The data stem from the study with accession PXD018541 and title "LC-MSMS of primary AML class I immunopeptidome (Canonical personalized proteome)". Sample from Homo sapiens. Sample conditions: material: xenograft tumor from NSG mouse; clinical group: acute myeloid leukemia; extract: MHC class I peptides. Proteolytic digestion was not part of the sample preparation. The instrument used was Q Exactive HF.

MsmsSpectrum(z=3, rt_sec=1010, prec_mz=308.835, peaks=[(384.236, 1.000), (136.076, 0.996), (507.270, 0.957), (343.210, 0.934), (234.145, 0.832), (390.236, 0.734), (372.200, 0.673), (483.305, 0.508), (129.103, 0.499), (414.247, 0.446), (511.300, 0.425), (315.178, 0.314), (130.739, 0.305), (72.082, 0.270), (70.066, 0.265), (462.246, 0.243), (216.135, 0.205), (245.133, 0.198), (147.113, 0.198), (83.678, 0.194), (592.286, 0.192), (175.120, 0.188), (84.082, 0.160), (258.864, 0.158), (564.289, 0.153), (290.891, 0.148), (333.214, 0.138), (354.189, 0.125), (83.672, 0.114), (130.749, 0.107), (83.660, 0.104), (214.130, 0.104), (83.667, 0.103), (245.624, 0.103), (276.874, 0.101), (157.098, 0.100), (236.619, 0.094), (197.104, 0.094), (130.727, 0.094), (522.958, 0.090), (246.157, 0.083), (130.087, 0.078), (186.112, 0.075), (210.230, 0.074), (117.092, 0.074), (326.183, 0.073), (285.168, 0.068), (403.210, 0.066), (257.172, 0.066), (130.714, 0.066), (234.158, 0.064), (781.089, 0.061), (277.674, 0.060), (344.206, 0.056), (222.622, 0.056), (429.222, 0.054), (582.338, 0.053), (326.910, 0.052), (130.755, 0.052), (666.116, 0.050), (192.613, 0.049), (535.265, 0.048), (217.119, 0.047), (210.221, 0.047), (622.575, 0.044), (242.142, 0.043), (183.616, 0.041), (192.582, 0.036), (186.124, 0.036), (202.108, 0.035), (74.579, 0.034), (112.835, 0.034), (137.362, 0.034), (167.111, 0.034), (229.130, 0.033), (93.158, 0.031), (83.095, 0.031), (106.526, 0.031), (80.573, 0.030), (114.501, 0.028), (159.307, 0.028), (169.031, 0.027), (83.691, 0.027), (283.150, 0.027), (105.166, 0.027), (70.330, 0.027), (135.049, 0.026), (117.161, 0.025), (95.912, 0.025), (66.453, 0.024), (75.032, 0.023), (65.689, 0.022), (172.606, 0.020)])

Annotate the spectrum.
y1 +K (147.113); y2 +S (234.145); y3 +V (333.214); y3++ (167.111); y4 +G (390.236); b2 +GR (214.130); b3 +A (285.168); b4 +S (372.200); b5 +Y (535.265); b6 +G (592.286); y1-H2O (129.103); y1-NH3 (130.087); y2-H2O (216.135); y2-NH3 (217.119); b2-NH3 (197.104); b4-H2O (354.189); a3 (257.172); a4 (344.206); a5 (507.270); a6 (564.289); int RAS (315.178); immonium V (72.082); immonium K-NH3 (84.082); immonium Y (136.076)

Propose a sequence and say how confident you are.
1. GRASYGVSK (0.99)

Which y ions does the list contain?
y1, y2, y3 and y4.